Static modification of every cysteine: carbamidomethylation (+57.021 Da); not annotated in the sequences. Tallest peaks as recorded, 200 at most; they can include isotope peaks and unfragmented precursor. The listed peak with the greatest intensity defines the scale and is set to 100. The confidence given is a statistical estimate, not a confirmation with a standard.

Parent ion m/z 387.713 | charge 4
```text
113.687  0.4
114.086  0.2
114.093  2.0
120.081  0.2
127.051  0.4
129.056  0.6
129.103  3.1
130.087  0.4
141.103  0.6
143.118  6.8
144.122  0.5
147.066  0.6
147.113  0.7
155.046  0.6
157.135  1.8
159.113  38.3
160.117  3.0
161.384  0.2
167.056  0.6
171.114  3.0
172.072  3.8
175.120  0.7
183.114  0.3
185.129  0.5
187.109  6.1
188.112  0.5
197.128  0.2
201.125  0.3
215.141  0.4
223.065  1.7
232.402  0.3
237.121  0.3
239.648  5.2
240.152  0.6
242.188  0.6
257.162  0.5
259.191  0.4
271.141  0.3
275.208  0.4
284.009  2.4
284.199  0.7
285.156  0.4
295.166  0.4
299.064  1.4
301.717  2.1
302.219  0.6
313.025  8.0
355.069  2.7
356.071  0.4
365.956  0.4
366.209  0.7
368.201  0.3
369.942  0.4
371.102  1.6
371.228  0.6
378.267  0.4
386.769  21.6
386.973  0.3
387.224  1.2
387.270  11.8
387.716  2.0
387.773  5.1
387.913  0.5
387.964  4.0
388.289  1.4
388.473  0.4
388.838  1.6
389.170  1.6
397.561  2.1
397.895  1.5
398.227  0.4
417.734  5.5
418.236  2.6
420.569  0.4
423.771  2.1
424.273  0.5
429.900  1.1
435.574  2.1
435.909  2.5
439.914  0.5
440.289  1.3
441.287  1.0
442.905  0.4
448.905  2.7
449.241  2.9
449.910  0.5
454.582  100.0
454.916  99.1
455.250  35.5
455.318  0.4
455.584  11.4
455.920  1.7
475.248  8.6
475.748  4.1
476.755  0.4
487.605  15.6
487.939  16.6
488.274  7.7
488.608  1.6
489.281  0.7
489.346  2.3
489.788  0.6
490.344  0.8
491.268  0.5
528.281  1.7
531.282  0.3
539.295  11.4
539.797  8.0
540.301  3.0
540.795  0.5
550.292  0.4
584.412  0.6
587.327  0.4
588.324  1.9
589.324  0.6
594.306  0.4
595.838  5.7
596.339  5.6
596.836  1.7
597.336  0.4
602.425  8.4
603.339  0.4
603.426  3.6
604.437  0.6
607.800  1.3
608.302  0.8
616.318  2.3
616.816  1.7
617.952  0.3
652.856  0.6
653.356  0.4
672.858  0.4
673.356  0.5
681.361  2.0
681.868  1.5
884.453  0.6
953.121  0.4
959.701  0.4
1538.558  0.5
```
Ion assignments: 175.12 -> y1; 239.65 -> y3++; 368.20 -> y5++; 417.73 -> y6++; 475.25 -> y7++; 539.30 -> y8++; 595.84 -> y9++; 397.56 -> y9+++; 652.86 -> y10++; 435.57 -> y10+++; 454.58 -> y11+++; 487.61 -> y12+++; 365.96 -> y12++++; 187.11 -> b2; 589.32 -> y4-H2O; 295.17 -> y4-H2O++; 587.33 -> y9-NH3++; 672.86 -> y11-NH3++; 159.11 -> a2; 387.72 -> parent++++; 172.07 -> int. GN; 242.19 -> int. IK; 271.14 -> int. VGN; 285.16 -> int. GNI; 120.08 -> imm. F; 160.12 -> a2 iso1; 188.11 -> b2 iso1; 240.15 -> y3++ iso1; 366.21 -> y12++++ iso1; 397.90 -> y9+++ iso1; 398.23 -> y9+++ iso2; 418.24 -> y6++ iso1; 435.91 -> y10+++ iso1; 454.92 -> y11+++ iso1; 455.25 -> y11+++ iso2; 455.58 -> y11+++ iso3; 475.75 -> y7++ iso1; 487.94 -> y12+++ iso1; 488.27 -> y12+++ iso2; 488.61 -> y12+++ iso3; 539.80 -> y8++ iso1; 540.30 -> y8++ iso2; 596.34 -> y9++ iso1; 596.84 -> y9++ iso2; 597.34 -> y9++ iso3; 653.36 -> y10++ iso1; 673.36 -> y11-NH3++ iso1
Rank 1: SVGNIKDVQEFRR
Estimated probability: 99%
Other possibilities: none in contention
Modifications: none
Elemental formula: C66H110N22O21
Explained intensity: 74%
Bonds covered: 10 of 12
Source protein: Glutamate receptor 3 (GRIA3, P42263)
Species: Homo sapiens
Residues whose order the peaks leave open: Q9-E10, F11-R12

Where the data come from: Sample: Homo sapiens. Protease: trypsin. These are HCD spectra.